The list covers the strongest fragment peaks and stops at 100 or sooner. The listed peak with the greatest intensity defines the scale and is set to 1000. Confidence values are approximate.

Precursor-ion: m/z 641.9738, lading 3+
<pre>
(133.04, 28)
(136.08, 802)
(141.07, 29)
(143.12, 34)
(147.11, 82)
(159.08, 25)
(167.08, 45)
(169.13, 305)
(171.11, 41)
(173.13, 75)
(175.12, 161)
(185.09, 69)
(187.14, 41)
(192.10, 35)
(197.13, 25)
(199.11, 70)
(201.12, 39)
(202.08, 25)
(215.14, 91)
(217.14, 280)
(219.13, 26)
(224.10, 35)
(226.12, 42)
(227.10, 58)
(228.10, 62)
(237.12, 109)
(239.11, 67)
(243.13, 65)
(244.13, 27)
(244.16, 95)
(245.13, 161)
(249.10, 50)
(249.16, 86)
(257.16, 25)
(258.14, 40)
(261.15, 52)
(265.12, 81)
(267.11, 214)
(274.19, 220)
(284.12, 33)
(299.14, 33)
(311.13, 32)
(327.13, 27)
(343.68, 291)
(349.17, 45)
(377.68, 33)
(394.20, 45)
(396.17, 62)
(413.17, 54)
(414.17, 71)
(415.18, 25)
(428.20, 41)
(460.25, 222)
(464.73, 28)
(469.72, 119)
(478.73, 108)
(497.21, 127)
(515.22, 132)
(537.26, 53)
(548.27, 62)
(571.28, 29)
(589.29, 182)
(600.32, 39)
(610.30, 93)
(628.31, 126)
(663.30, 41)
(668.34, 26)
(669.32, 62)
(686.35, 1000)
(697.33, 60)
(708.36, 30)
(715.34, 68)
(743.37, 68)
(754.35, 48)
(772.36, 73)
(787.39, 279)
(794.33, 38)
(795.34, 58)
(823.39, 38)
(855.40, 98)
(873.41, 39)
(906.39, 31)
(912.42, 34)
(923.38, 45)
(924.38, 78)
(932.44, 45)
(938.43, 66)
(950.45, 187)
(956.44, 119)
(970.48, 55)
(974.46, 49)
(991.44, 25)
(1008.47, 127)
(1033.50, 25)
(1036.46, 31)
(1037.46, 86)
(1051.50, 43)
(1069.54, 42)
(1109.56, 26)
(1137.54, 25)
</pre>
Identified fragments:
175.12,y1 +R
274.19,y2 +V
460.25,y4 +GE
589.29,y5 +E
686.35,y6 +P
343.68,y6++
787.39,y7 +T
394.20,y7++
950.45,y8 +Y
1051.50,y9 +T
267.11,b2 +HE
414.17,b3 +F
515.22,b4 +T
628.31,b5 +I
715.34,b6 +S
772.36,b7 +G
873.41,b8 +T
974.46,b9 +T
257.16,y2-NH3
571.28,y5-H2O
668.34,y6-H2O
669.32,y6-NH3
932.44,y8-H2O
1033.50,y9-H2O
249.10,b2-H2O
396.17,b3-H2O
497.21,b4-H2O
610.30,b5-H2O
697.33,b6-H2O
349.17,b6-H2O++
754.35,b7-H2O
377.68,b7-H2O++
855.40,b8-H2O
428.20,b8-H2O++
956.44,b9-H2O
478.73,b9-H2O++
239.11,a2
141.07,internal GT-H2O
159.08,internal GT
171.11,internal TP-CO
173.13,internal IS-CO
187.14,internal TI-CO
197.13,internal TI-H2O
199.11,internal TP
201.12,internal IS
215.14,internal TI
227.10,internal PE
237.12,internal TY-CO
258.14,internal ISG
265.12,internal TY
284.12,internal PEG
413.17,internal PEGE
415.18,internal EGEV
136.08,imm(Y)
Call: HEFTISGTTYTPEGEVR
How sure: 99%
Chemical formula: C84H126N22O30
Theoretical neutral mass: 1922.9010 Da
Error: -0.8 ppm
Matched intensity: 68%
Bond coverage: 14 of 16
Neutral mass: 1922.900 Da
Order taken from the database: H1-E2, G14-E15

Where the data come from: The origin of the sample is Homo sapiens. Conditions of this sample: clinical group: rheumatoid arthritis; material: CD8+ T cells; method: LC-MS/MS Q Exactive. The fragmentation method was HCD.